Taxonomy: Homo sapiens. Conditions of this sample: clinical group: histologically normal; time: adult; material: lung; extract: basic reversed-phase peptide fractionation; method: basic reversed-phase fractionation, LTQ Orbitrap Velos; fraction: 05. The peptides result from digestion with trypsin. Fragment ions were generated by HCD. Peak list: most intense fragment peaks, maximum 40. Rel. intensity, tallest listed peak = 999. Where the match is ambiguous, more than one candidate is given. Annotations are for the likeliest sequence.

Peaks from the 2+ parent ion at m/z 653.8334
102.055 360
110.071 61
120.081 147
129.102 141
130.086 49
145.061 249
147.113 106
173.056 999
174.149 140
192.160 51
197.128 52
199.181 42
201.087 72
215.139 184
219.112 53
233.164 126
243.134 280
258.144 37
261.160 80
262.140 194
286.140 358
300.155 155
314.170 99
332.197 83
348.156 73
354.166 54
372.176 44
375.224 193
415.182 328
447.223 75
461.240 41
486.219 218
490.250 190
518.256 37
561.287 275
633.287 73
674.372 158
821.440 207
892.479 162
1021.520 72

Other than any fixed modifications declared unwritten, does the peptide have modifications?
Yes, this peptide carries carbamylation on the N-terminus.

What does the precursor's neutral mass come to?
1305.652 Da = 2 × (m/z − 1.00728).

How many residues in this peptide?
Length: 11 residues.

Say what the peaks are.
y1 +K (147.113), y2 +D (262.140), y3 +L (375.224), y4 +D (490.250), y5 +A (561.287), y6 +I (674.372), y7 +F (821.440), y8 +A (892.479), y9 +E (1021.520), b1 +(+43.01)-E (173.056), b2 +L (286.140), b3 +E (415.182), b4 +A (486.219), b5 +F (633.287), y1-H2O (129.102), y1-NH3 (130.086), a1 (145.061), a2 (258.144), int. EA (201.087), int. LE-CO (215.139), int. AF (219.112), int. FI-CO (233.164), int. LE (243.134), int. FI (261.160), int. IAD (300.155), int. LEA (314.170), int. AFI (332.197), int. EAF (348.156), int. FIAD (447.223), int. LEAF (461.240), E immonium (102.055), F immonium (120.081)

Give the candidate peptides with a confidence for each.
- (+43.01)-ELEAFIADLDK - 0.99

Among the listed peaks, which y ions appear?
y1, y2, y3, y4, y5, y6, y7, y8 and y9.

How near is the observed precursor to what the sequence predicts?
The calculated m/z comes out at 653.8299, for an error of +5.4 ppm.